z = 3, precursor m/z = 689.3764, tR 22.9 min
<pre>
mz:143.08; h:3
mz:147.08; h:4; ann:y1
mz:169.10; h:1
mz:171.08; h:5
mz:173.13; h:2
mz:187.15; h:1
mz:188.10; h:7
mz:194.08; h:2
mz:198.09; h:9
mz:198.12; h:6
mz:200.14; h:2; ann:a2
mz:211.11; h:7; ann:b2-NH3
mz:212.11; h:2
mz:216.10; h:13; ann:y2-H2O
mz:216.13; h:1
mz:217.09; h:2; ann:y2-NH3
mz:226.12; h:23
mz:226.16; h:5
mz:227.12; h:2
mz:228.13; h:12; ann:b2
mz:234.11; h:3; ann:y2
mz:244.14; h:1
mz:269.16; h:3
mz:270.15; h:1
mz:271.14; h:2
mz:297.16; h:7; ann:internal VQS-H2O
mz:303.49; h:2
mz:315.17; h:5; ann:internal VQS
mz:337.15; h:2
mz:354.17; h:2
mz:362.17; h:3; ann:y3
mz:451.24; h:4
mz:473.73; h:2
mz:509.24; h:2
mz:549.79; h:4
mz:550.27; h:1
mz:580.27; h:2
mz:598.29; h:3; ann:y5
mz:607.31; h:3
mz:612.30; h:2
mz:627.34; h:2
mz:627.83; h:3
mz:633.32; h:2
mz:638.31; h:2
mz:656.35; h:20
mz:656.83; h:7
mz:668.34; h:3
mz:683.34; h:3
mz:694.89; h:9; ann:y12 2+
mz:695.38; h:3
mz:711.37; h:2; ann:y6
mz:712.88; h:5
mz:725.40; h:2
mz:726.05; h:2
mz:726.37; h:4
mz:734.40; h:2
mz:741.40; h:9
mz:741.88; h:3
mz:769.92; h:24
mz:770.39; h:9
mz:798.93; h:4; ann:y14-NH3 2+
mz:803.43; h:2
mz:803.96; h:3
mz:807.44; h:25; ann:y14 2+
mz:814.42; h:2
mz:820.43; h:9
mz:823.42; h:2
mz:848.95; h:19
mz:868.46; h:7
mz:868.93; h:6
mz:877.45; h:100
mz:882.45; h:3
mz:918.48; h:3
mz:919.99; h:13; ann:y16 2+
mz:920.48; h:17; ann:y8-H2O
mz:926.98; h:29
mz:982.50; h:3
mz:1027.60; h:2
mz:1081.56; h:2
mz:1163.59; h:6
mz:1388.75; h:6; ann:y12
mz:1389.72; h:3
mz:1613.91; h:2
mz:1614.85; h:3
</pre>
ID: VQPQPQPKPQVQLHVQSQ, probability 90%
Precursor error: +0.2 ppm | Matched intensity: 25% | Cleavages seen: 8 of 17 | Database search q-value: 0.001 | Source protein: Zyxin (ZYX, Q15942) | Position in protein: 224-241 | Organism: Homo sapiens | Neutral mass: 2065.107 Da

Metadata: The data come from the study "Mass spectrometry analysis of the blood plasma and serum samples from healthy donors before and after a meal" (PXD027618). The sample material stems from Homo sapiens. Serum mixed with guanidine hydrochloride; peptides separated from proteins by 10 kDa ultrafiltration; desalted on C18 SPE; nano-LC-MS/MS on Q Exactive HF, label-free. Experimental condition: material: blood serum; clinical group: healthy; extract: endogenous peptides (below 10 kDa ultrafiltrate, C18 desalted). Digestion enzyme: none used. These spectra were measured on Q Exactive HF.